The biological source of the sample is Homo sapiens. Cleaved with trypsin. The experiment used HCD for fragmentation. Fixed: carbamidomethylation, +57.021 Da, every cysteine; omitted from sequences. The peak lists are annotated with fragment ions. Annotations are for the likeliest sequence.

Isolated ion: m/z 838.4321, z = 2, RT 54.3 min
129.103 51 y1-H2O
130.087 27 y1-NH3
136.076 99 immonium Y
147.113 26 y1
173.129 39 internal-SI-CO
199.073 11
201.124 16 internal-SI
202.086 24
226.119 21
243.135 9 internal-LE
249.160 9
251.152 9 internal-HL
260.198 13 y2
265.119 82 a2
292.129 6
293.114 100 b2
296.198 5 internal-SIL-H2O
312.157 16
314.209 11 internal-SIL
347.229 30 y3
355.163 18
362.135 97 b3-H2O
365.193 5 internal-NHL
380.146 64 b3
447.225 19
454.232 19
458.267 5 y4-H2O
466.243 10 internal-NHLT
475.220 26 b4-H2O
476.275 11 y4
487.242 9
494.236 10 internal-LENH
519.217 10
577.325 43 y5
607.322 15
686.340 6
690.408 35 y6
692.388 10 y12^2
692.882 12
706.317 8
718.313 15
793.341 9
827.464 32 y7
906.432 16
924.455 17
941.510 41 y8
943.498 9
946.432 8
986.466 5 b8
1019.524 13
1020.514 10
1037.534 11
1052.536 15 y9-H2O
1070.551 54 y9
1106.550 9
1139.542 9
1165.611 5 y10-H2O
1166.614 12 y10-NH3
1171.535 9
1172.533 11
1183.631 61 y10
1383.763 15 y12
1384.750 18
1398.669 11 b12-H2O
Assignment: YQ(deam)SILENHLTESIK
Chance of being right: 99%
Modifications: deamidation on Q2
Elemental formula: C74H118N18O26
Calculated monoisotopic mass: 1674.8465 Da
Mass error: +1.9 ppm
Share of listed intensity explained: 75%
Source protein: Ras-related protein Rab-7b (RAB7B, Q96AH8)
Protein positions: 175-188
Taxon: Homo sapiens
Observed mass: 1674.850 Da